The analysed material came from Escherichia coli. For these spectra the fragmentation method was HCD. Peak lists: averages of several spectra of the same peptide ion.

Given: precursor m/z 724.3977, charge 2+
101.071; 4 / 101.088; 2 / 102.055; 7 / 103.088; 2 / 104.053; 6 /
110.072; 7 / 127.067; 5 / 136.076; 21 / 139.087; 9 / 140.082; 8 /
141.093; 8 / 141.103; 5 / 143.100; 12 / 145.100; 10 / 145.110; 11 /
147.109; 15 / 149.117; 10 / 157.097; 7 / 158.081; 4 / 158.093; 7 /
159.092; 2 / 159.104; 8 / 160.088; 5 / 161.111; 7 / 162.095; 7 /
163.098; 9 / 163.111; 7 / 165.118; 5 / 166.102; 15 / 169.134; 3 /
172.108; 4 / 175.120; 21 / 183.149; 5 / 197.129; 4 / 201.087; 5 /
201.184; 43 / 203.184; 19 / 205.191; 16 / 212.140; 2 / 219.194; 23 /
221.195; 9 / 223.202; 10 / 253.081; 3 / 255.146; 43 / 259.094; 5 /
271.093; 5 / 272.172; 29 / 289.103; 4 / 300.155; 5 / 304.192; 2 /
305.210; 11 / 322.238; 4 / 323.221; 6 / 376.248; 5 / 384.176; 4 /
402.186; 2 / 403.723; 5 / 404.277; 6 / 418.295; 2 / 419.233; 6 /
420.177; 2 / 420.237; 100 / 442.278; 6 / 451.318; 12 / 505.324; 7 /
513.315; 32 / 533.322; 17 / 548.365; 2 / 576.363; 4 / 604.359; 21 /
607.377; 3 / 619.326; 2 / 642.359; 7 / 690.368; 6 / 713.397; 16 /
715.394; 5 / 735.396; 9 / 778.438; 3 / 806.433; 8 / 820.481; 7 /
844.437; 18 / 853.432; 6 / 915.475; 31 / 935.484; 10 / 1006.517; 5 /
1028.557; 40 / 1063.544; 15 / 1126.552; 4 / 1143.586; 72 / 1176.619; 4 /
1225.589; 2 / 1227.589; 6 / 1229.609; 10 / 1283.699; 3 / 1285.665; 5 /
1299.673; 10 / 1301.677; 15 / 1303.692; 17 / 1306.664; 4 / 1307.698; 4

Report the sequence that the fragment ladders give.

The 2+ precursor at m/z 724.3977 corresponds to a neutral mass of 1446.781 Da.

y ions: C-terminus first, starting mass water plus a proton (19.018):
y1 175.120: +156.102 = R
y2 272.172: +97.052 = P
y4 442.278: +170.106 = a gap that may be A + V, or G + L/I (this step gives no order)
y5 513.315: +71.037 = A
y6 642.359: +129.044 = E
y7 713.397: +71.038 = A
y8 844.437: +131.040 = M
y9 915.475: +71.038 = A
y10 1028.557: +113.082 = L/I
From the final y ion to the full peptide (MH+): 419.23 = D with the terminal +304.21

Stepping through the b ions from the N-terminus, beginning from a proton (1.007):
b1 420.237: +419.230 = D with the terminal +304.21
b2 533.322: +113.085 = L/I
b3 604.359: +71.037 = A
b4 735.396: +131.037 = M
b5 806.433: +71.037 = A
b6 935.484: +129.051 = E
b7 1006.517: +71.033 = A
b8 1063.544: +57.027 = G
b9 1176.619: +113.075 = L/I
From the end of the b ladder to the whole peptide (MH+, less water): 253.16 = a gap that may be P + R (this step gives no order)

The matching peptide is (itraq8)-DIAMAEAGIPR; 1446.781 Da is its calculated mass. The ladders do not distinguish L from I.

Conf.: 0.99
Peak identities: imm(E) at 102.055, imm(M) at 104.053, y1-NH3 at 158.093, y1 at 175.120, internal AE at 201.087, y2-NH3 at 255.146, y2 at 272.172, whole tag at 305.210, b1 at 420.237, y4 at 442.278, a2 at 505.324, y5 at 513.315, b2 at 533.322, a3 at 576.363, b3 at 604.359, y6 at 642.359, y7 at 713.397, precursor-H2O++ at 715.394, b4 at 735.396, a5 at 778.438, b5 at 806.433, y8 at 844.437, y9 at 915.475, b6 at 935.484, b7 at 1006.517, y10 at 1028.557, b8 at 1063.544, b9 at 1176.619